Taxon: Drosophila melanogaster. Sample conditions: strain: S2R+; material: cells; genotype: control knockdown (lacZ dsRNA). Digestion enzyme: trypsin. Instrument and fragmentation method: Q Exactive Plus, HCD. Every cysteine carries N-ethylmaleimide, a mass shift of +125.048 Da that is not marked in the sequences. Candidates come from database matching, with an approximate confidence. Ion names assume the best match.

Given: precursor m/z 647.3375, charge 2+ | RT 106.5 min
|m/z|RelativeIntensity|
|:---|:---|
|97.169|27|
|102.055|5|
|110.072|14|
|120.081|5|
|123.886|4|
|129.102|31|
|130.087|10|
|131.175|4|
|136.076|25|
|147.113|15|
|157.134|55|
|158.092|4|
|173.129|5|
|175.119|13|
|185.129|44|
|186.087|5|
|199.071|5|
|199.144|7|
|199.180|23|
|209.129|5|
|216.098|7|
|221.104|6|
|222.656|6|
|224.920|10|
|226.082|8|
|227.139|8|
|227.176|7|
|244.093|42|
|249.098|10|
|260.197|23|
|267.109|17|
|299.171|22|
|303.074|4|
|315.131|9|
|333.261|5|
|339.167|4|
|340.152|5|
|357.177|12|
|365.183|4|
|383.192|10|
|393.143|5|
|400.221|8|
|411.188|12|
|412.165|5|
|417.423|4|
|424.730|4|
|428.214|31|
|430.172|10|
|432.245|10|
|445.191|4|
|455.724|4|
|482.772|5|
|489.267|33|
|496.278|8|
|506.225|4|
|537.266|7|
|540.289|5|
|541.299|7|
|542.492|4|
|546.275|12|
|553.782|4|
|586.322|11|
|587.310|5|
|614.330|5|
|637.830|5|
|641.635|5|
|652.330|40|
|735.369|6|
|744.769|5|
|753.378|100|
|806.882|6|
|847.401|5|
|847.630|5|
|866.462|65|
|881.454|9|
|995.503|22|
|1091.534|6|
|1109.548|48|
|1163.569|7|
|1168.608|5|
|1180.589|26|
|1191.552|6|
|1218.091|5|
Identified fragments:
753.378: y7
866.462: y8
157.134: a2
1109.548: y10
185.129: b2
244.093: int. NE
652.330: y6
489.267: y5
428.214: b4
129.102: y1-H2O
1180.589: y11
136.076: immonium Y
260.197: y2
299.171: b3
995.503: y9
147.113: y1
411.188: b4-NH3
357.177: int. NEL
546.275: y10-H2O++
130.087: y1-NH3
432.245: y4
315.131: int. ANE
226.082: int. NE-H2O
400.221: a4
541.299: b5
216.098: int. NE-CO
1163.569: y11-NH3
735.369: y7-H2O
1091.534: y10-H2O
186.087: int. AN
102.055: immonium E
393.143: int. YGGD
339.167: int. NEL-H2O
424.730: y8-H2O++
158.092: int. AN-CO
Interpretation: LANELTYGGDLK - 99%
PTMs: none
Monoisotopic mass: 1292.6612 Da
Intensity explained: 69%
Cleavages seen: 10 of 11
Measured neutral mass: 1292.660 Da